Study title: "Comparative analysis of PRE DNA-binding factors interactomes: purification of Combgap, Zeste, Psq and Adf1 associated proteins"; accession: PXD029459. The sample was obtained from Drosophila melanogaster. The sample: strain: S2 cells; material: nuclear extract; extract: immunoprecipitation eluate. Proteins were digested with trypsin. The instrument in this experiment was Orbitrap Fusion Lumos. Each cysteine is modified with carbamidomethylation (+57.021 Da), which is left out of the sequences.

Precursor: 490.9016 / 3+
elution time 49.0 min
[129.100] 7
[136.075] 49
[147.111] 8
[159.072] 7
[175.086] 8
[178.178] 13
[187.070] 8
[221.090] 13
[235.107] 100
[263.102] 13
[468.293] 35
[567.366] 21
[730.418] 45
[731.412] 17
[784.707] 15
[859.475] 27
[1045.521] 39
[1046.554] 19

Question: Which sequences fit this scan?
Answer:
1) DFYGEEYVAHIK (confidence 0.99)

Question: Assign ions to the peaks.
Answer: 136.08: immonium Y, 147.11: y1, 187.07: internal-GE, 221.09: internal-YG, 235.11: a2, 263.10: b2, 468.29: y4, 567.37: y5, 730.42: y6, 859.48: y7, 1045.52: y9

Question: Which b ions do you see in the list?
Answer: b2.

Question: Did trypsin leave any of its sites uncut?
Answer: None present.